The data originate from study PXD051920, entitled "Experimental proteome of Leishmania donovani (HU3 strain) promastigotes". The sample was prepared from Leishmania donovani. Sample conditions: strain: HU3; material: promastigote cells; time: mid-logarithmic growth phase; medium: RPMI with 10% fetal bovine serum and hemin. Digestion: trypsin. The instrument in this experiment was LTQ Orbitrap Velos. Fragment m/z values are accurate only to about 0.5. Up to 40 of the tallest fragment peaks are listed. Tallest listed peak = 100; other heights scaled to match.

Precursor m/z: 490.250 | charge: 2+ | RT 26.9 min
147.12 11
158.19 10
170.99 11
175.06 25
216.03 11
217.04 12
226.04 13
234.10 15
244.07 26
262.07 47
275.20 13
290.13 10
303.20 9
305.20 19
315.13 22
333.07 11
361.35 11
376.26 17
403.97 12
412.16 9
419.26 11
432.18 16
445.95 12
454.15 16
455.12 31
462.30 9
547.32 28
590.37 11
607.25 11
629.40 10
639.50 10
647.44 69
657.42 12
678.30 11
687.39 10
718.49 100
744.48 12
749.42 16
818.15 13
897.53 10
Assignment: C[Carbamidomethyl]TAGTLASAK
Reliability: 99%
Mods: carbamidomethylation on C1
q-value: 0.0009
Neutral mass: 978.485 Da
Fragment assignments: y1 (147.12), y4 (376.26), y6 (590.37), y7 (647.44), y8 (718.49), b2 (262.07), b3 (333.07), y7-H2O (629.40), b2-H2O (244.07), b3-H2O (315.13), b7-H2O (657.42), a2 (234.10), y3 or a3 (305.20)